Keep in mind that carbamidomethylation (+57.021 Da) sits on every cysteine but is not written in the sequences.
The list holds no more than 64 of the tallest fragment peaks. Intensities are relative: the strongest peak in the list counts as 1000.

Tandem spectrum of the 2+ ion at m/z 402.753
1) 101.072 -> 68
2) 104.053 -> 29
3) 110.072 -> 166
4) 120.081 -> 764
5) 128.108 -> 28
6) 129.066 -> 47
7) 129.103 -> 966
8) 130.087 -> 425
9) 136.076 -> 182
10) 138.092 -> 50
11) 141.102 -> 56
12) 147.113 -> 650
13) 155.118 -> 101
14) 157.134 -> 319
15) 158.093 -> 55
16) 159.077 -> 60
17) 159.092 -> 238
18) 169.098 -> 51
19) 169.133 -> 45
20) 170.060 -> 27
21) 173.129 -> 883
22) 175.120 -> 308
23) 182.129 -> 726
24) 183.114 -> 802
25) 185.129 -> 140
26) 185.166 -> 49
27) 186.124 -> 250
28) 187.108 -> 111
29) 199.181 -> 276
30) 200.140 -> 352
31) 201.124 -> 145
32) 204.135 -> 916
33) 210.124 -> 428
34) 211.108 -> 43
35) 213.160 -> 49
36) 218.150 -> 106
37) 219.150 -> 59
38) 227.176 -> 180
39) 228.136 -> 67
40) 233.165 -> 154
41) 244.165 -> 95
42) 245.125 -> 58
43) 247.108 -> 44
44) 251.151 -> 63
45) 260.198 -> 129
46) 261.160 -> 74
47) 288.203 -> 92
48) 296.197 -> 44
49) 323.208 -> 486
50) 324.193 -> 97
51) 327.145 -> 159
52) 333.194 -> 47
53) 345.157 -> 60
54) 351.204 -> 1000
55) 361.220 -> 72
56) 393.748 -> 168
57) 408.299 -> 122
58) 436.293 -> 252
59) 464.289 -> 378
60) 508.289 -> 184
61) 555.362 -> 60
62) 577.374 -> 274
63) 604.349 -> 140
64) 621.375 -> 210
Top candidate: QVLLFGK
Certainty: near certain
Elemental formula: C39H65N9O9
Monoisotopic mass: 803.4905 Da
Share of listed intensity explained: 58%
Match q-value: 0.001
Protein's organism: Neurospora crassa
Observed mass: 803.491 Da
Specificity: one end was not made by the enzyme
Order taken from the database: Q1-V2
Matched peaks: 101.07: a1 | 120.08: immonium F | 129.10: y1-H2O | 130.09: y1-NH3 | 147.11: y1 | 185.17: internal VL-CO | 186.12: y2-H2O | 187.11: y2-NH3 | 199.18: internal LL-CO | 200.14: a2 | 204.14: y2 | 210.12: b2-H2O | 211.11: b2-NH3 | 213.16: internal VL | 227.18: internal LL | 228.14: b2 | 233.17: internal LF-CO | 261.16: internal LF | 323.21: b3-H2O | 324.19: b3-NH3 | 333.19: y3-H2O | 351.20: y3 | 393.75: precursor-H2O^2 | 436.29: b4-H2O | 464.29: y4 | 577.37: y5

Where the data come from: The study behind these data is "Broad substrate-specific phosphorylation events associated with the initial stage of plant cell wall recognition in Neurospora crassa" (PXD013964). The sample originates from Neurospora crassa. Sample conditions: strain: FGSC 2489; genotype: wild type; medium: Vogel's salts, pre-grown on 2% sucrose; treatment: D-xylose; dose: 2 mM; time: 2 minute. Digestion enzyme: trypsin. MS used: Q Exactive.